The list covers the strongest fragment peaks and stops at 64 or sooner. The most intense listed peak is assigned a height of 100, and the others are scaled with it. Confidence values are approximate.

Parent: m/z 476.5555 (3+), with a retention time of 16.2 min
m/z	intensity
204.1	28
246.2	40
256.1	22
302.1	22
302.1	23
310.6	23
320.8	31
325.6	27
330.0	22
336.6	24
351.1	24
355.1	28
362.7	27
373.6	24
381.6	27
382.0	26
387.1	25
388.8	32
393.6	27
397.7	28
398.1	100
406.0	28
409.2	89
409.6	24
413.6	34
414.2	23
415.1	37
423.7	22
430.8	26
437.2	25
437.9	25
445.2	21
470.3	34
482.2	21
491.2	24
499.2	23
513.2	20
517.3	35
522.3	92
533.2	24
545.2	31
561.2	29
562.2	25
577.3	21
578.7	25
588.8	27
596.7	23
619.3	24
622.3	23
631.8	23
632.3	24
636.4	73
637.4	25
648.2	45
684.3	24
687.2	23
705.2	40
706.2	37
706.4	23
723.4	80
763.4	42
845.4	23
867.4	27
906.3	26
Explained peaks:
- y2 +VK, 246.2
- y3 +Y, 409.2
- y4 +L, 522.3
- y5 +N, 636.4
- y6 +S, 723.4
- y6^2+, 362.7
- y8 +SG, 867.4
- b3 +MHE, 398.1
- b4 +Y, 561.2
- b5 +S, 648.2
- b6 +G, 705.2
- b8 +SN, 906.3
- y5-17, 619.3
- b6-18, 687.2
- a4, 533.2
- y5 13C, 637.4
Proposed peptides:
1. MHEYSGSNLYVK [0.99]
Mods: none
Chemical formula: C63H94N16O20S
Calculated monoisotopic mass: 1426.6551 Da
Mass error: -7.3 ppm
Matched intensity: 38%
Observed mass: 1426.645 Da
Stretches of unproven order: M1-E3, V11-K12

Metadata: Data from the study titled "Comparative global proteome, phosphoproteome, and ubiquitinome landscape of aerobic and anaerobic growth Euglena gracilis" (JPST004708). Sampled organism(s): Euglena gracilis. The digesting enzyme was trypsin. Fragment tolerance: 0.5 m/z.